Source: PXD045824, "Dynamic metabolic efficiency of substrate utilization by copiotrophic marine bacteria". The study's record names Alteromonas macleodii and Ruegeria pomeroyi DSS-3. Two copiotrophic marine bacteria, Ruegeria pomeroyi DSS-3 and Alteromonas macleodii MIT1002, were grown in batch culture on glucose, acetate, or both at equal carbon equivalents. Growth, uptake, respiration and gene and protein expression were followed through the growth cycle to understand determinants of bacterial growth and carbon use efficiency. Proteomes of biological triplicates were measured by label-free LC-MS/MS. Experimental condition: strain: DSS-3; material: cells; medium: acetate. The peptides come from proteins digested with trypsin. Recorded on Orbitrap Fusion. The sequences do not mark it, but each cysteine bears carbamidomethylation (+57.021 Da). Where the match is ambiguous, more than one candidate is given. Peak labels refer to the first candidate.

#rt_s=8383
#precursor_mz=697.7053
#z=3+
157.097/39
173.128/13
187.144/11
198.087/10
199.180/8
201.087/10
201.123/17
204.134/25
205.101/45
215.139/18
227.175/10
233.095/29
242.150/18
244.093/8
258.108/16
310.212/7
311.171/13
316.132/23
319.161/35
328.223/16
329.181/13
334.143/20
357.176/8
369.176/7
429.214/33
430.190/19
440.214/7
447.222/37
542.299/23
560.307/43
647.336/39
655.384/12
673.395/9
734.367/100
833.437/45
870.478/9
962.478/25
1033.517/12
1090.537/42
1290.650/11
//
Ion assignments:
173.13: int SL-CO
187.14: int TL-CO
199.18: int LL-CO
201.09: int AE
201.12: int SL
204.13: y2
205.10: a2
215.14: int TL
227.18: int LL
233.10: b2
242.15: int LQ
244.09: int QD
258.11: int GAE
310.21: int TLL-H2O
311.17: int LQS-H2O
316.13: b3-H2O
319.16: y3
328.22: int TLL
329.18: int LQS
334.14: b3
357.18: int LQD
429.21: b4-H2O
430.19: y4-NH3
542.30: b5-H2O
560.31: b5
647.34: y6
655.38: b6-H2O
673.40: b6
734.37: y7
833.44: y8
870.48: b8-H2O
962.48: y9
1033.52: y10
1090.54: y11
1290.65: y13
Best hit: TMTLLLQSLGAEVSSLQDGK
Conf.: 99%
Not ruled out: -
Elemental formula: C89H155N23O32S
Calculated monoisotopic mass: 2090.0929 Da
Mass error: +0.5 ppm
Share of listed intensity explained: 89%
Bond coverage: 13 of 19
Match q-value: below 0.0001
Order taken from the database: T1-M2, S8-L9, S15-Q17, G19-K20